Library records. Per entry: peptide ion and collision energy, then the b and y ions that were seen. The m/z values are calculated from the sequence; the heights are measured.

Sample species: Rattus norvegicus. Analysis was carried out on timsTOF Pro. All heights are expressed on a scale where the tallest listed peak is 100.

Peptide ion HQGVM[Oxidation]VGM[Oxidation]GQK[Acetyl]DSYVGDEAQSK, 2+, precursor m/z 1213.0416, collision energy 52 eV
266.1248,"80" [b2]|433.2405,"60" [y4]|562.2831,"95" [y5]|569.2501,"45" [b5]|668.3185,"100" [b6]|734.3315,"26" [y7]|833.4000,"48" [y8]|1057.4553,"48" [b10]|1083.4952,"58" [y10]|1592.6832,"72" [b14]

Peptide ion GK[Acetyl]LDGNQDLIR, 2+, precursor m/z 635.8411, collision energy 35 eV
228.1343,"22" [b2]|288.2030,"48" [y2]|341.2183,"100" [b3]|401.2871,"37" [y3]|456.2453,"7" [b4]|516.3140,"55" [y4]|644.3726,"42" [y5]|755.3682,"24" [b7]|758.4155,"32" [y6]|815.4370,"79" [y7]
930.4639,"66" [y8]|1043.5480,"61" [y9]

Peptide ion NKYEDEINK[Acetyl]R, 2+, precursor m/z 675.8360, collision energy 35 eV
243.1452,"41" [b2]|345.2245,"50" [y2]|406.2085,"100" [b3]|459.2674,"87" [y3]|535.2511,"50" [b4]|572.3515,"38" [y4]|650.2780,"8" [b5]|701.3940,"40" [y5]|779.3206,"45" [b6]|816.4210,"85" [y6]
945.4636,"84" [y7]|1006.4476,"55" [b8]|1108.5270,"63" [y8]

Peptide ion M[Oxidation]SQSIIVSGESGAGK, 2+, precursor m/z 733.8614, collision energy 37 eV
204.1343,"100" [y2]|363.1333,"44" [b3]|419.2249,"53" [y5]|450.1653,"46" [b4]|548.2675,"42" [y6]|563.2494,"69" [b5]|676.3334,"53" [b6]|692.3210,"38" [y8]|775.4019,"50" [b7]|791.3893,"42" [y9]
904.4734,"46" [y10]|1017.5575,"24" [y11]|1232.6481,"21" [y13]

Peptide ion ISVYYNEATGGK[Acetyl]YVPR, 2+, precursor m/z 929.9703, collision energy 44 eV
272.1717,"52" [y2]|300.1918,"58" [b3]|371.2401,"79" [y3]|463.2551,"87" [b4]|534.3035,"8" [y4]|704.4090,"100" [y5]|740.3614,"51" [b6]|761.4305,"37" [y6]|818.4519,"92" [y7]|869.4039,"51" [b7]
919.4996,"62" [y8]|990.5367,"51" [y9]|1119.5793,"9" [y10]|1233.6222,"42" [y11]|1325.6372,"52" [b12]|1396.6855,"31" [y12]|1488.7006,"13" [b13]

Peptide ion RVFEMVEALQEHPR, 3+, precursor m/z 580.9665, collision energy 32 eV
272.1717,"52" [y2]|332.1678,"22" [b5++]|409.2306,"63" [y3]|425.7301,"31" [y7++]|446.2233,"65" [b7++]|532.2878,"24" [b4]|538.2732,"54" [y4]|538.2839,"42" [b9++]|663.3283,"100" [b5]|666.3318,"39" [y5]
762.3967,"18" [b6]|779.4159,"42" [y6]|850.4530,"66" [y7]|891.4393,"27" [b7]|962.4764,"41" [b8]|979.4955,"29" [y8]|1075.5604,"19" [b9]

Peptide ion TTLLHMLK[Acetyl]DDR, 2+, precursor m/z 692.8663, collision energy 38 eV
203.1026,"56" [b2]|290.1459,"100" [y2]|316.1867,"42" [b3]|405.1729,"41" [y3]|429.2708,"48" [b4]|566.3297,"57" [b5]|575.2784,"76" [y4]|688.3624,"38" [y5]|697.3702,"44" [b6]|810.4542,"35" [b7]
819.4029,"83" [y6]|956.4619,"86" [y7]|980.5598,"37" [b8]|1069.5459,"39" [y8]|1095.5867,"16" [b9]|1182.6300,"29" [y9]|1210.6136,"6" [b10]